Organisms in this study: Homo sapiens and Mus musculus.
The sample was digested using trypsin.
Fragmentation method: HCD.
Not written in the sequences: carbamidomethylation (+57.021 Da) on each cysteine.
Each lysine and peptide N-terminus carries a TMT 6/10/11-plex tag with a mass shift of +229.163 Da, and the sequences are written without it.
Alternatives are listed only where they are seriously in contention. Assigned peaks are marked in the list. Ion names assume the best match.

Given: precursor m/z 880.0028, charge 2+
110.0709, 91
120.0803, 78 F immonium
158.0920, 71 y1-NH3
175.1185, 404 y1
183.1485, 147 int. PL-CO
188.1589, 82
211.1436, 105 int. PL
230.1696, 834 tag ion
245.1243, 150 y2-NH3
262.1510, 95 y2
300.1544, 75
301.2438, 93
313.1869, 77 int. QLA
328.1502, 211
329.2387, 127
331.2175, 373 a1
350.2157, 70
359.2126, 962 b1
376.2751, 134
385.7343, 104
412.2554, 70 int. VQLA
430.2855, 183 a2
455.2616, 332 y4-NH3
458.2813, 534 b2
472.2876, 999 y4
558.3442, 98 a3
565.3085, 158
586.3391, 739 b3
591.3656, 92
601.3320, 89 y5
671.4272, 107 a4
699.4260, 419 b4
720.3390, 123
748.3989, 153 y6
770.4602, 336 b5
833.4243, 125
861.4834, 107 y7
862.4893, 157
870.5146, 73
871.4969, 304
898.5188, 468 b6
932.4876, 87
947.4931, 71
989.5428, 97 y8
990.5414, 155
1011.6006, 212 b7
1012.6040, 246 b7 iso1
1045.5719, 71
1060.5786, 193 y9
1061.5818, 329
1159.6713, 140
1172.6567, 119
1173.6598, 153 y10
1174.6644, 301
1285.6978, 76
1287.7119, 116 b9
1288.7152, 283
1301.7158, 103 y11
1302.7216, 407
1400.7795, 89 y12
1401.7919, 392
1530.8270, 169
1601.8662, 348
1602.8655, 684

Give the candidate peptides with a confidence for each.
#1 EVQLAQIFEPLSR, very high, 99%

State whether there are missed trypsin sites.
The peptide contains none.

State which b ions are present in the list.
b1, b2, b3, b4, b5, b6, b7 and b9.